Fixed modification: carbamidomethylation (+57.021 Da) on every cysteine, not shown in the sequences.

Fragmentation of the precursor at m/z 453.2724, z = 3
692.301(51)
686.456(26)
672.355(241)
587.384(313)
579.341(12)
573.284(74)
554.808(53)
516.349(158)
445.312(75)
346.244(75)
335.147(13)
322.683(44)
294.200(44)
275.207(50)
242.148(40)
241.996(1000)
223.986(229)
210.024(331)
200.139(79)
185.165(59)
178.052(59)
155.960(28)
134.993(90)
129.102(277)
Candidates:
#1 VTKEDVVAAVAKK (0.99)
Modified residues: none
Calculated monoisotopic mass: 1356.7977 Da
Mass error: -1.7 ppm
Bond coverage: 8 of 12
Protein: Dihydrolipoyllysine-residue succinyltransferase component of 2-oxoglutarate dehydrogenase complex (sucB, Q88FB0)
Measured neutral mass: 1356.795 Da
Order not fixed by the main ion series: V1-T2, K3-D5
Fragment annotation:
275.207,y2
346.244,y3
445.312,y4
516.349,y5
587.384,y6
294.200,y6(2+)
686.456,y7
579.341,y11(2+)
573.284,b5
672.355,b6
129.102,y1-18
242.148,int(VAA)

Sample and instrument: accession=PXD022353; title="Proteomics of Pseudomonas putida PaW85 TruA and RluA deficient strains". Organism of origin: Pseudomonas putida KT2440. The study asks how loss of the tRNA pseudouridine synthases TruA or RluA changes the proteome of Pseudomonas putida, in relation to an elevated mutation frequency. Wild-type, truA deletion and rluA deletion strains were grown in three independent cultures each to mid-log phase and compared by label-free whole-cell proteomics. The sample: strain: PaW85 (KT2440 isogenic); material: whole cells; genotype: rluA deletion; medium: M9 glucose + casamino acids; time: mid-log phase. enzyme=trypsin. MS/MS acquired on LTQ Orbitrap XL.